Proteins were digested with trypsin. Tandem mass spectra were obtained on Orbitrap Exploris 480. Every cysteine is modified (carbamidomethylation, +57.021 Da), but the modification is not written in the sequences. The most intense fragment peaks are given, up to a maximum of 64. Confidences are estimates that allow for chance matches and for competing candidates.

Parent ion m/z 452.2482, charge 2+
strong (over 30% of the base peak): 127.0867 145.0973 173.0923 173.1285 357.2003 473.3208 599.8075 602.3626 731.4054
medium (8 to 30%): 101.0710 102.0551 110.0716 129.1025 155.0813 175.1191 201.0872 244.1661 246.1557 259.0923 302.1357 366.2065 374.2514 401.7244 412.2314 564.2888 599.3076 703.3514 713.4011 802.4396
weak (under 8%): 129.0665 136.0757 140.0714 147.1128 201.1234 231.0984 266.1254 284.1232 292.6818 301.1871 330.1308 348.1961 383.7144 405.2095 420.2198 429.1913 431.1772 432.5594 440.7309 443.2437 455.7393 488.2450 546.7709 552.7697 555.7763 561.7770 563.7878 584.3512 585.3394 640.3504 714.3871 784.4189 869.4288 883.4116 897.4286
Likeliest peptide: TAEEVKAR
P(correct): 99%
Alternatives: none close
Molecular formula: C37H66N12O14; Explained intensity: 63%; Backbone bonds with an ion: 7 of 7; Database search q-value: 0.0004; Neutral mass: 902.482 Da; Peptide ends: one end was not made by the enzyme
Fragment assignments: a2 145.0973, y6 731.4054, b2 173.0923, y5 602.3626, y4 473.3208, y6-18^2+ 357.2003, y3 374.2514, y7^2+ 401.7244, b2-18 155.0813, y7 802.4396, y1 175.1191, y6^2+ 366.2065, y2 246.1557, immonium E 102.0551, AE internal 201.0872, b3 302.1357, y6-18 713.4011, EE internal 259.0923, p-18^2+ 443.2437, y5-18^2+ 292.6818, b4 431.1772, b3-18 284.1232, EE-28 internal 231.0984, y5-18 584.3512, AEE internal 330.1308, y5-17 585.3394